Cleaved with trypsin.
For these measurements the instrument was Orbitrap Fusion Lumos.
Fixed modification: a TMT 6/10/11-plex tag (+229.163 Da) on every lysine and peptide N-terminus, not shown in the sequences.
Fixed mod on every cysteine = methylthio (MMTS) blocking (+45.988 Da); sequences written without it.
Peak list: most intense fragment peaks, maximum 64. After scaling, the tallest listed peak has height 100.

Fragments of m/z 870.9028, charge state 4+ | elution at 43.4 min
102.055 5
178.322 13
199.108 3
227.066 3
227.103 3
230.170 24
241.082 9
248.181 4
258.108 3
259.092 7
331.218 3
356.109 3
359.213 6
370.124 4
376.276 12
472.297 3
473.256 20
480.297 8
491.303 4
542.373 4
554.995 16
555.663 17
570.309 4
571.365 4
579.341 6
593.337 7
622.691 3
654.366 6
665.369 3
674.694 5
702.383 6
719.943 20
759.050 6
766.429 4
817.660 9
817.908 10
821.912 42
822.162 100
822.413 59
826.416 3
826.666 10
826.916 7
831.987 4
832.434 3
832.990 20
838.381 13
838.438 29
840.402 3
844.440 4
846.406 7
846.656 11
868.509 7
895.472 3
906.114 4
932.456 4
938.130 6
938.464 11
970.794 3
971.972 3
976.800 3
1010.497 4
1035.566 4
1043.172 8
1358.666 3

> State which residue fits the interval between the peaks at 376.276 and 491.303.
It works out to 115.027, which fits aspartate (D) (residue mass 115.027).

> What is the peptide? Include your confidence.
ENPPVEDS(ph)S(ph)DEDDKRNPGNLYDK 0.99

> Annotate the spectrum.
immonium E 102.055
tag ion 230.170
a1 331.218
b1 359.213
y1 376.276
b2 473.256
y2 491.303
y10+++ 554.995
b3 570.309
y11+++ 593.337
y3 654.366
y13+++ 674.694
b5 766.429
y10++ 831.987
prec-H3PO4++++ 846.406
prec-H3PO4++++ isotope 846.656
b6 895.472
b7 1010.497
y7 1035.566